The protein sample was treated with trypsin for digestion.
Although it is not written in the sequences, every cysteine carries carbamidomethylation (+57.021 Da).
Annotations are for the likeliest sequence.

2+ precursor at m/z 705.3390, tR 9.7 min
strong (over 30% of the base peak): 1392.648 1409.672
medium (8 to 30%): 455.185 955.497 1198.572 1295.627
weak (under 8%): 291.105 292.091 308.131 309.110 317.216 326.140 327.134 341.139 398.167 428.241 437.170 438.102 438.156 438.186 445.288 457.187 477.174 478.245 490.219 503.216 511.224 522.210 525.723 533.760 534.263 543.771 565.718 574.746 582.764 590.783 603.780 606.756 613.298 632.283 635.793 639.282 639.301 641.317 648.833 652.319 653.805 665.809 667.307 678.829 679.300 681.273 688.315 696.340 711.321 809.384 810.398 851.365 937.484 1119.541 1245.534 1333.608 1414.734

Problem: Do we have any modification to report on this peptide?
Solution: None.

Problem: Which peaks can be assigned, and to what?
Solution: 317.216 [y3], 955.497 [y8], 478.245 [y8^2+], 1198.572 [y10], 1295.627 [y11], 326.140 [b3], 455.185 [b4], 681.273 [b6], 582.764 [b10^2+], 632.283 [b11^2+], 428.241 [y4-NH3], 937.484 [y8-H2O], 533.760 [y9-H2O^2+], 534.263 [y9-NH3^2+], 590.783 [y10-H2O^2+], 639.301 [y11-H2O^2+], 308.131 [b3-H2O], 437.170 [b4-H2O], 438.156 [b4-NH3], 1245.534 [b11-H2O], 696.340 [precursor-H2O^2+], 1409.672 [precursor], 341.139 [int PNE], 511.224 [int PEFH], 639.282 [int PEFHQ]

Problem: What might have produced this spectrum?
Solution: NPNEPEFHQAVK, probability 99%

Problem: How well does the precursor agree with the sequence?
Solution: -7.1 ppm, based on a calculated m/z of 705.3440.